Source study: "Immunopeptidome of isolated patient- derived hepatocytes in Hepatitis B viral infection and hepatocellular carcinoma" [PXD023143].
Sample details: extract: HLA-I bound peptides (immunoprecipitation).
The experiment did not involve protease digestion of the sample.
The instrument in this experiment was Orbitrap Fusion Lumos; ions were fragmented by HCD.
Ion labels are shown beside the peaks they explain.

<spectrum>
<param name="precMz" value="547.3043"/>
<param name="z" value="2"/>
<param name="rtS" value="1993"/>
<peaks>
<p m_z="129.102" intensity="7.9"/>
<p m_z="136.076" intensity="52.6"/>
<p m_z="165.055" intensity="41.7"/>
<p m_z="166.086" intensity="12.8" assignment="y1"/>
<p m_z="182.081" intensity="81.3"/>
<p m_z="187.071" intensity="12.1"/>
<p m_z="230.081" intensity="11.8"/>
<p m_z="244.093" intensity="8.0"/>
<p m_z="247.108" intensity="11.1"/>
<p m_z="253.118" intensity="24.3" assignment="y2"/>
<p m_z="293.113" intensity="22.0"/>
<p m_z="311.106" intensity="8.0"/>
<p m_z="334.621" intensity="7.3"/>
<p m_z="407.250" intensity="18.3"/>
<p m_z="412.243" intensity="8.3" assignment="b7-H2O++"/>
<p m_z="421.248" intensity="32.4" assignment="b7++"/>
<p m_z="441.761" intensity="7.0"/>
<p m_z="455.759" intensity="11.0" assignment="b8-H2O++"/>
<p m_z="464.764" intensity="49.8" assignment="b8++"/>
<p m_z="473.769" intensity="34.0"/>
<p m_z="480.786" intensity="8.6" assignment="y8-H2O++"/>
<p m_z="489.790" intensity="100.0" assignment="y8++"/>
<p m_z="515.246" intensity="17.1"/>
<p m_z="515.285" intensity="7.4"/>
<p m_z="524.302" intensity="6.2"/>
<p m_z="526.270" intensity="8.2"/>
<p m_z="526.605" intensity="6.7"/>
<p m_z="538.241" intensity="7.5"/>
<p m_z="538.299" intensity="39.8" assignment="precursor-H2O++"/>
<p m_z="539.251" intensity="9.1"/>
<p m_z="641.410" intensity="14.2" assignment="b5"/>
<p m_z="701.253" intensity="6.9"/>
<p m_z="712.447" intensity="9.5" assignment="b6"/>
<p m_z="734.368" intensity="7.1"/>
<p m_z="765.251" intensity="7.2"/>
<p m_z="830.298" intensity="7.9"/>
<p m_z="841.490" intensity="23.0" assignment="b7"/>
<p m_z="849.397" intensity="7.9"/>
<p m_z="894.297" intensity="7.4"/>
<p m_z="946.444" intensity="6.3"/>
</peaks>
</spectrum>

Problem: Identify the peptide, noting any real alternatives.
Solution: DLRKKAESF, 99%

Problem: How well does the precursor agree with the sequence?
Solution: The theoretical m/z is 547.3037, which gives an error of +1.2 ppm.

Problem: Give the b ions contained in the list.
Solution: b5, b6, b7 and b8.